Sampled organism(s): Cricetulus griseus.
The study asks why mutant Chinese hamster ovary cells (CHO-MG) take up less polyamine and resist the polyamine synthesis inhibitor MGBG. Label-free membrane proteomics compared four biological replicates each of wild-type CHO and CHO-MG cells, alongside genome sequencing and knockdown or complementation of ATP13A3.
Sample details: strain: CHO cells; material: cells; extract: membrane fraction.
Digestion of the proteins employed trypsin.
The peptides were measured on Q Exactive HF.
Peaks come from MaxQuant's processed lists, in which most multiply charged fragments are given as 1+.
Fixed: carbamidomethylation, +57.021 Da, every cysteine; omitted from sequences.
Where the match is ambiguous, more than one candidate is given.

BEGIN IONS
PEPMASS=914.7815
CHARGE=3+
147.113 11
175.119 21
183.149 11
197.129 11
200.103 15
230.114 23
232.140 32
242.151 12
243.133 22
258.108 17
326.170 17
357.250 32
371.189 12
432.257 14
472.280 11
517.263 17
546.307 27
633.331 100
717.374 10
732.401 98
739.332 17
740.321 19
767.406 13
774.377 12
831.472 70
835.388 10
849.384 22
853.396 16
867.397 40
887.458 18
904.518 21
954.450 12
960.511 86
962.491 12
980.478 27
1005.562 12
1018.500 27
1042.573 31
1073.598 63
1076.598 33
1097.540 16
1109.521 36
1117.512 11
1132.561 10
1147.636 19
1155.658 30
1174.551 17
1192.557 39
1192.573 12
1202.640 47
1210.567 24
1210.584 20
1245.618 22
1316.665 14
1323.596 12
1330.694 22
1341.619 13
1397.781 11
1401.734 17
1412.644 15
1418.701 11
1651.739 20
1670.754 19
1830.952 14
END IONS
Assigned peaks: 175.119: y(1), 200.103: internal AQ, 230.114: internal QE-CO, 232.140: y(2), 242.151: internal LQ, 243.133: internal LE, 258.108: internal QE, 432.257: y(4), 546.307: y(5), 633.331: y(6), 732.401: y(7), 739.332: b(7), 831.472: y(8), 835.388: b(15)^2+, 849.384: b(8)-H2O, 867.397: b(8), 960.511: y(9), 980.478: b(9), 1073.598: y(10), 1109.521: b(10), 1192.557: b(11)-H2O, 1202.640: y(11), 1210.567: b(11), 1323.596: b(12)-H2O, 1330.694: y(12), 1341.619: b(12), 1401.734: y(13), 1412.644: b(13), 1651.739: b(15)-H2O
Possible peptides:
1. ENSHSALQLETMAQELEVVSNSLGR | confident, 99%
Modifications: none | Theoretical neutral mass: 2741.3290 Da | Cleavages seen: 17 of 24 | Observed mass: 2741.323 Da